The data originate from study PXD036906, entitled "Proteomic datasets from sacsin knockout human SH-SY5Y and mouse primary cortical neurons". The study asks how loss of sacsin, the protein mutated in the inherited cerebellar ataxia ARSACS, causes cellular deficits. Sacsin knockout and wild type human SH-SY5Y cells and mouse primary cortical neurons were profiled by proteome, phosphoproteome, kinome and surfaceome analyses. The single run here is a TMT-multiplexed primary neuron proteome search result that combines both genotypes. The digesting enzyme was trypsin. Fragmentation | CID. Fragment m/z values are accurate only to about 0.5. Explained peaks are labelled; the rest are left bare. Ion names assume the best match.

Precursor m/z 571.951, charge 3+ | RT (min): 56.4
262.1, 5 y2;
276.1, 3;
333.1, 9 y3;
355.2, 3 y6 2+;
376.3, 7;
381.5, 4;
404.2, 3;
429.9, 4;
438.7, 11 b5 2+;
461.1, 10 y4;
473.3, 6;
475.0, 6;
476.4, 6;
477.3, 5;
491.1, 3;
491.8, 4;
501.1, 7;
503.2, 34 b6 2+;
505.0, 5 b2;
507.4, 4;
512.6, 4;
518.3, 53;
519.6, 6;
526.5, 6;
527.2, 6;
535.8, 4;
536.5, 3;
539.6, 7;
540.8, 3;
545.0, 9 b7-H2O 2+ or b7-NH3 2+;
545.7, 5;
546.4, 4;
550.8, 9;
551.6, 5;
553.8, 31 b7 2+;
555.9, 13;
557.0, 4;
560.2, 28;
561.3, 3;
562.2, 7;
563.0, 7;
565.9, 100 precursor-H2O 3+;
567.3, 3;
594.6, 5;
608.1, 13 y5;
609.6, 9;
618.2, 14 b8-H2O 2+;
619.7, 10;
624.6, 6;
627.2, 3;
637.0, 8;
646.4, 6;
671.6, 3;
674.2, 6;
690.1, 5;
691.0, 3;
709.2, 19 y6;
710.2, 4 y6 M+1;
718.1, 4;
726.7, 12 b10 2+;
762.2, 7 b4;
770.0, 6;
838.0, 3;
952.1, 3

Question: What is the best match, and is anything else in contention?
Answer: (tmt)-FQEQNETFQASR (99%)

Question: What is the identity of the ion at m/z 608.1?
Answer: m/z 608.1 is identified as y5, representing the last 5 residues (FQASR), charge 1+.